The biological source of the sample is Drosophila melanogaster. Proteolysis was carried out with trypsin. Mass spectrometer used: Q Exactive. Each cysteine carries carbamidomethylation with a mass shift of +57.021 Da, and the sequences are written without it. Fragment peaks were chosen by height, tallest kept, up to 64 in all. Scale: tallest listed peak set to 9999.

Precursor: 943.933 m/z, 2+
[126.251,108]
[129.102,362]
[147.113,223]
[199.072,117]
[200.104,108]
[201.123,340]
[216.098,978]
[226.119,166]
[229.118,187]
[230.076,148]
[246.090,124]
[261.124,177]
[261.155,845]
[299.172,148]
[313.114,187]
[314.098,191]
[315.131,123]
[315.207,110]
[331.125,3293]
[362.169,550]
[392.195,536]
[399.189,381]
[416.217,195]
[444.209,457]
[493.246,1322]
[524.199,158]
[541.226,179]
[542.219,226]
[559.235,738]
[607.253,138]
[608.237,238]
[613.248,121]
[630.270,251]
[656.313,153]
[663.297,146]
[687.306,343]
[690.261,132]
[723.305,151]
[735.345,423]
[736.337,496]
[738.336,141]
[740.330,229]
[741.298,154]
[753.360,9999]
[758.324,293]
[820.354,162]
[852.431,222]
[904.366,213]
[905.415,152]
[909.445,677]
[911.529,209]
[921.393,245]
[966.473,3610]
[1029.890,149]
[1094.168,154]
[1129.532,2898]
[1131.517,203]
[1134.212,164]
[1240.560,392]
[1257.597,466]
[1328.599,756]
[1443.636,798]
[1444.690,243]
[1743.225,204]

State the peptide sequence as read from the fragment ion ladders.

Given a precursor m/z of 943.933 and a charge of 2+, the neutral mass equals 1885.851 Da.

y series, reading in from the C-terminus, initial value water plus a proton (19.018):
y1 147.113: +128.095 = K
y2 261.155: +114.042 = N
y3 392.195: +131.040 = M
y4 493.246: +101.051 = T
y5 656.313: +163.067 = Y
y6 753.360: +97.047 = P
y7 852.431: +99.071 = V
y8 909.445: +57.014 = G
y9 966.473: +57.028 = G
y10 1129.532: +163.059 = Y
y11 1257.597: +128.065 = Q
Whole peptide (MH+) minus the last y ion: 629.26 = a gap that this step does not resolve

b-ion series, N-terminus onward, starting at 1.007 (a proton):
b2 216.098: +215.091 = a gap that could be N + T, or Q + S
b3 331.125: +115.027 = D
b4 444.209: +113.084 = L/I
b5 559.235: +115.026 = D
b6 630.270: +71.035 = A
b7 758.324: +128.054 = Q
b8 921.393: +163.069 = Y

Together the steps give [215.091]DLDAQYGGVPYTMNK, with each open stretch written as its mass. I and L are not distinguished.

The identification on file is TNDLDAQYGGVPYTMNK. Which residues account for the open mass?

TN weighs 215.091, for the gap of 215.091.
Its calculated mass is 1885.852 Da, and the precursor gives 1885.851.

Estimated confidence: 99%
Ions assigned: 129.102 y1-H2O; 147.113 y1; 199.072 b2-NH3; 200.104 int(AQ); 201.123 int(DL-CO); 216.098 b2; 229.118 int(DL); 230.076 int(ND); 246.090 int(MN); 261.124 int(PY); 261.155 y2; 313.114 b3-H2O; 314.098 b3-NH3; 315.131 int(DAQ); 331.125 b3; 362.169 int(PYT); 392.195 y3; 416.217 a4; 444.209 b4; 493.246 y4; 541.226 b5-H2O; 542.219 b5-NH3; 559.235 b5; 607.253 int(PYTMN); 613.248 b6-NH3; 630.270 b6; 656.313 y5; 735.345 y6-H2O; 736.337 y6-NH3; 740.330 b7-H2O; 741.298 b7-NH3; 753.360 y6; 758.324 b7; 852.431 y7; 904.366 b8-NH3; 909.445 y8; 921.393 b8; 966.473 y9; 1129.532 y10; 1240.560 y11-NH3; 1257.597 y11; 1443.636 y13